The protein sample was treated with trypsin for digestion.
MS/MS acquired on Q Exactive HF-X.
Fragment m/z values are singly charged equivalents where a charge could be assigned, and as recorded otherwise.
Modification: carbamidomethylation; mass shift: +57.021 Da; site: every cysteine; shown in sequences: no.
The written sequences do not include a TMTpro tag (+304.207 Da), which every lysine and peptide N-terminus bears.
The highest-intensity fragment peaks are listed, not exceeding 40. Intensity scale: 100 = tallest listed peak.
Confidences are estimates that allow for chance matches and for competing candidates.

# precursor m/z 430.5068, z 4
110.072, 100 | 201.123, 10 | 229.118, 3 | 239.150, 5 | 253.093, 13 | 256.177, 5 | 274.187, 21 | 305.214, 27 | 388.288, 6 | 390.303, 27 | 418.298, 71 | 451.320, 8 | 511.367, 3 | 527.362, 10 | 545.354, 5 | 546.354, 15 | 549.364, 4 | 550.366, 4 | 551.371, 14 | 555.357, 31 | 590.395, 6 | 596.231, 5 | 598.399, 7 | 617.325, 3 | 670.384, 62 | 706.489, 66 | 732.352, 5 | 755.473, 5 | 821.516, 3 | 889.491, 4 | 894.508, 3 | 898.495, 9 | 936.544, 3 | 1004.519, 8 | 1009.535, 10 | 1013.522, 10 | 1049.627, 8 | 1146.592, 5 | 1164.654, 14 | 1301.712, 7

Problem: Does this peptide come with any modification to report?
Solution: Negative.

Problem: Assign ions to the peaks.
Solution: [(451.320, "y1"), (706.489, "y3"), (821.516, "y4"), (936.544, "y5"), (1049.627, "y6"), (1164.654, "y7"), (1301.712, "y8"), (418.298, "b1"), (555.357, "b2"), (670.384, "b3"), (898.495, "b5"), (1013.522, "b6"), (590.395, "y2-NH3"), (390.303, "a1"), (527.362, "a2"), (201.123, "internal-DI-CO"), (229.118, "internal-DI"), (253.093, "internal-HD"), (256.177, "internal-VR"), (110.072, "immonium H"), (305.214, "tag ion")]

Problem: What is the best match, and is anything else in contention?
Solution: IHDIDDVRK [almost certain, 99%]